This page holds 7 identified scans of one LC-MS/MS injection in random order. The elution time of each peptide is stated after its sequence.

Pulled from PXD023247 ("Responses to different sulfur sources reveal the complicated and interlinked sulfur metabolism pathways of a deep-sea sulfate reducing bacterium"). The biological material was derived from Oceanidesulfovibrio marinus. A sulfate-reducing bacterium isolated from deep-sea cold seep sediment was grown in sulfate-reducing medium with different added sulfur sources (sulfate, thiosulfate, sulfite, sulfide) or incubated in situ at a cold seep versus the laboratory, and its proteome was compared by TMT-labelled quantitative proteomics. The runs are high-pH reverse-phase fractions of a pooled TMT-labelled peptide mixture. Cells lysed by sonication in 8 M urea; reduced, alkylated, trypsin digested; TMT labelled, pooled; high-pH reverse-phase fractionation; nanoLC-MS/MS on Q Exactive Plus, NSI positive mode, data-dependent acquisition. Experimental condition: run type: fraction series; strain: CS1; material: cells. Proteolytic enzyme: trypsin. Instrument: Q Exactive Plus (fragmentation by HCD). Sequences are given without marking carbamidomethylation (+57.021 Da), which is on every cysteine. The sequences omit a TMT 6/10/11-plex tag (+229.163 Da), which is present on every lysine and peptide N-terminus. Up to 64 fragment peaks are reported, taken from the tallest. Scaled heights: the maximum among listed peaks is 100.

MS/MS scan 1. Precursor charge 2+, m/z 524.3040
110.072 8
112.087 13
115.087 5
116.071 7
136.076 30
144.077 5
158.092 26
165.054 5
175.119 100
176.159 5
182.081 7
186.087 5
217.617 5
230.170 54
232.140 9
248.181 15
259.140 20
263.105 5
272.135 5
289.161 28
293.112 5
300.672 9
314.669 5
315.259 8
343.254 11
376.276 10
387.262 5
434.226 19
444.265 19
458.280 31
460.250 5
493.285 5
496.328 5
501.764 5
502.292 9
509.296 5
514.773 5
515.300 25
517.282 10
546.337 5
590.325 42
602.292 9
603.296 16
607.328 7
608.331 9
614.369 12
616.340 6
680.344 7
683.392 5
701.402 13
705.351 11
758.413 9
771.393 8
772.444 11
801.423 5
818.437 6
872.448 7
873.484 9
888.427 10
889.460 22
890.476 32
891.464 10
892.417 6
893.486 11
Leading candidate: LDGVSATR, high
Annotated peaks:
175.119 y1
230.170 cleaved tag
590.325 y6
458.280 b2
158.092 y1-NH3
515.300 b3
259.140 y2-NH3
701.402 b5
112.087 R-NH3 immonium
614.369 b4
705.351 y7
772.444 b6
343.254 b1
873.484 b7
315.259 a1
683.392 b5-H2O
RT: 18.5 min

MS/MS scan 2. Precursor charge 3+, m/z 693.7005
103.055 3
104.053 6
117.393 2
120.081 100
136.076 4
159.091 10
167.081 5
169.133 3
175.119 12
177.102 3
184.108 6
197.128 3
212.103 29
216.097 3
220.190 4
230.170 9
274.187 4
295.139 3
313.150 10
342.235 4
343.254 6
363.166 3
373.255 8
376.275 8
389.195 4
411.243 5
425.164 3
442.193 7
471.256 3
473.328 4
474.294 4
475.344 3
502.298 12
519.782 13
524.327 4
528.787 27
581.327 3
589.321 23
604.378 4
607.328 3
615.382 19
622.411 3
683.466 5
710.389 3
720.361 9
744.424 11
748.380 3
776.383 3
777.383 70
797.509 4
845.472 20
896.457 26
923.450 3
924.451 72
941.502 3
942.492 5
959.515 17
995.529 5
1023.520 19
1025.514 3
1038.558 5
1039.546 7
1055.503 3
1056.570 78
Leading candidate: LMDMGFVPNTEIEVVR, high
Annotated peaks:
120.081 F immonium
1056.570 y9
924.451 b6
777.383 b5
212.103 int PN
528.787 y9(2+)
896.457 a6
589.321 b3
845.472 y7
615.382 y5
1023.520 b7
959.515 y8
519.782 y9-H2O(2+)
175.119 y1
502.298 y4
744.424 y6
313.150 int PNT
230.170 cleaved tag
720.361 b4
373.255 y3
442.193 int PNTE
1039.546 y9-NH3
104.053 M immonium
343.254 b1
184.108 int PN-CO
995.529 a7
942.492 y8-NH3
1038.558 y9-H2O
474.294 b2
274.187 y2
295.139 int PNT-H2O
216.097 int NT
941.502 y8-H2O
471.256 y8-H2O(2+)
169.133 int VP-CO
197.128 int VP
RT: 53.9 min

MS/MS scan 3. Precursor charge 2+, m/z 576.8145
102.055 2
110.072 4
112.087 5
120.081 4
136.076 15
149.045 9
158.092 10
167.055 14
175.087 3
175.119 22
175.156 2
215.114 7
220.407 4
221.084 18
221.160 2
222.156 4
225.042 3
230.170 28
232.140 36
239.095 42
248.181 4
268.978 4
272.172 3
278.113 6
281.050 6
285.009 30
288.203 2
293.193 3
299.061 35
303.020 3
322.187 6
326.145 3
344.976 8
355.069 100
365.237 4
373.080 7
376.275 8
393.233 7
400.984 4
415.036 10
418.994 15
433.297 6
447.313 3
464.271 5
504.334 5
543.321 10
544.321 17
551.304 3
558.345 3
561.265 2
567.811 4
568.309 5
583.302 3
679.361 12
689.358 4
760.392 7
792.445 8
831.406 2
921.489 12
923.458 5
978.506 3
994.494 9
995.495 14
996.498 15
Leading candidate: YASQLEGR, high
Annotated peaks:
232.140 y2
230.170 cleaved tag
175.119 y1
136.076 Y immonium
679.361 b4
921.489 b6
158.092 y1-NH3
792.445 b5
393.233 b1
215.114 y2-NH3
760.392 y7
112.087 R-NH3 immonium
568.309 precursor-H2O(2+) isotope
464.271 b2
567.811 precursor-H2O(2+)
365.237 a1
689.358 y6
978.506 b7
551.304 b3
102.055 E immonium
RT: 16.4 min

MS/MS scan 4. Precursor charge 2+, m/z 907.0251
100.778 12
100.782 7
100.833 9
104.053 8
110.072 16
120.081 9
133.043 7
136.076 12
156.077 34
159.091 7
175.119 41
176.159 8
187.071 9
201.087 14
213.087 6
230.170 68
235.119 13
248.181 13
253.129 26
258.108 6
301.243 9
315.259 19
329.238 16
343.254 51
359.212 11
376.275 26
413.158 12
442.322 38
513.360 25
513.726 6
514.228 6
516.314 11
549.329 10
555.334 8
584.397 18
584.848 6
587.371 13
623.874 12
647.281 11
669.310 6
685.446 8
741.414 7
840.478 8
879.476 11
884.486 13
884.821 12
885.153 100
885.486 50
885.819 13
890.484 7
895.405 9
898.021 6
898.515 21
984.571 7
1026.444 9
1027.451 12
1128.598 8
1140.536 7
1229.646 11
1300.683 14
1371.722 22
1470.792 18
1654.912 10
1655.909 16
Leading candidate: LVAATNANIAEVIER, high
Annotated peaks:
230.170 cleaved tag
343.254 b1
175.119 y1
442.322 b2
513.360 b3
1371.722 y13
898.515 precursor-NH3(2+)
315.259 a1
584.397 b4
1470.792 y14
1300.683 y12
1229.646 y11
516.314 y4
685.446 b5
1128.598 y10
984.571 b8
898.021 precursor-H2O(2+)
RT: 46.0 min

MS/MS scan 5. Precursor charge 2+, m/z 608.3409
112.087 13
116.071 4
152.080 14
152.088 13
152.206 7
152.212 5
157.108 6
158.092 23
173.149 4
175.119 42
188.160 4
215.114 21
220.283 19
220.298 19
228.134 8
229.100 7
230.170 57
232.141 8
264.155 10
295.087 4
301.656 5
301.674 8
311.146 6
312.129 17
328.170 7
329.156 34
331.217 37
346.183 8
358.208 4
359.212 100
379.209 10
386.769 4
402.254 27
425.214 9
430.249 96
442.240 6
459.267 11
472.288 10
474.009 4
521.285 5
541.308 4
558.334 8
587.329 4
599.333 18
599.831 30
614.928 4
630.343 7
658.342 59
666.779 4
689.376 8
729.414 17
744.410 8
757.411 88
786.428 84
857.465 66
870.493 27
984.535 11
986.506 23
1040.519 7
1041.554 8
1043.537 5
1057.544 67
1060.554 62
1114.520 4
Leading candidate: EAPMVINGR, high
Annotated peaks:
359.212 b1
430.249 b2
757.411 b5
786.428 y7
857.465 y8
658.342 b4
230.170 cleaved tag
175.119 y1
331.217 a1
329.156 y3-NH3
599.831 precursor-NH3(2+)
870.493 b6
402.254 a2
158.092 y1-NH3
215.114 y2-NH3
599.333 precursor-H2O(2+)
729.414 a5
112.087 R-NH3 immonium
984.535 b7
459.267 y4
232.141 y2
689.376 y6
1041.554 b8
558.334 y5
228.134 int IN
346.183 y3
229.100 int PM
328.170 y3-H2O
630.343 a4
157.108 y1-H2O
442.240 y4-NH3
541.308 y5-NH3
RT: 23.7 min

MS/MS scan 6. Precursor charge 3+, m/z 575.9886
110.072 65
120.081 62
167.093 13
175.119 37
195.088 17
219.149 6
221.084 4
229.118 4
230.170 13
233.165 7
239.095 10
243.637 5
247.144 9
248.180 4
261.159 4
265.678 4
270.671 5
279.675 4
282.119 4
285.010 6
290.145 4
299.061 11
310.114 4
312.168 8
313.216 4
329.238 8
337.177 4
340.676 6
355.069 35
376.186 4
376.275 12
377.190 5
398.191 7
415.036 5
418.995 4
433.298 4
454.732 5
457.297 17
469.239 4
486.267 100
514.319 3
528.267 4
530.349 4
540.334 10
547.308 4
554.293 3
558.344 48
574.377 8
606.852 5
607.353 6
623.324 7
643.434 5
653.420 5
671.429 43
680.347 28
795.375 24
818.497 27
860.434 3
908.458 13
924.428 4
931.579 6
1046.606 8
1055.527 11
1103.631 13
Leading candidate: VQTIFLDGHPVDR, high
Annotated peaks:
486.267 y4
110.072 H immonium
120.081 F immonium
558.344 b3
671.429 b4
175.119 y1
680.347 y6
818.497 b5
795.375 y7
457.297 b2
195.088 int GH
230.170 cleaved tag
1103.631 b8
908.458 y8
167.093 int GH-CO
1055.527 y9
540.334 b3-H2O
1046.606 b7
312.168 y5(2+)
329.238 b1
233.165 int IF-CO
623.324 y5
398.191 y7(2+)
340.676 y6(2+)
931.579 b6
243.637 y4(2+)
643.434 a4
653.420 b4-H2O
454.732 y8(2+)
528.267 y9(2+)
376.186 int FLD
261.159 int IF
469.239 y4-NH3
290.145 y2
229.118 int LD
530.349 a3
310.114 int DGH
RT: 35.6 min

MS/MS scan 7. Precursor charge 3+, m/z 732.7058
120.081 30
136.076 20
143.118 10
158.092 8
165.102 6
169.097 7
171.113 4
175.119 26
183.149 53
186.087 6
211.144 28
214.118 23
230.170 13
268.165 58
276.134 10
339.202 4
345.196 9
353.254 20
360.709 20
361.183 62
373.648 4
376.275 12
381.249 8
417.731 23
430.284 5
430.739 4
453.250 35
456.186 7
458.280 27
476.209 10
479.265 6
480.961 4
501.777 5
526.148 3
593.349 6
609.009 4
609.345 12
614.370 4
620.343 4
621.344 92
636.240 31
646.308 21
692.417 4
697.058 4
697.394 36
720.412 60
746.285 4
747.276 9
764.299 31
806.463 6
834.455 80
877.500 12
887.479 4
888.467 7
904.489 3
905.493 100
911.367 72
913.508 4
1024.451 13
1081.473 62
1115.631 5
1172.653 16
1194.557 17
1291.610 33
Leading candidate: DLYVNAPLGIFQCDGER, high
Annotated peaks:
905.493 b6
621.344 b3
834.455 b5
911.367 y7
1081.473 y9
361.183 y3
720.412 b4
268.165 int PLG
183.149 int PL-CO
1291.610 y11
636.240 y5
764.299 y6
120.081 F immonium
211.144 int PL
458.280 b2
175.119 y1
214.118 int VN
646.308 y11(2+)
136.076 Y immonium
1194.557 y10
1172.653 b9
230.170 cleaved tag
1024.451 y8
877.500 a6
276.134 int FQ
476.209 y4
143.118 int LG-CO
747.276 y6-NH3
345.196 b1
158.092 y1-NH3
381.249 int PLGI
888.467 b6-NH3
169.097 int AP
456.186 y7(2+)
806.463 a5
186.087 int NA
593.349 a3
1115.631 b8
430.284 a2
373.648 y6-H2O(2+)
692.417 a4
339.202 int APLG
171.113 int LG
746.285 y6-H2O
887.479 b6-H2O
RT: 51.4 min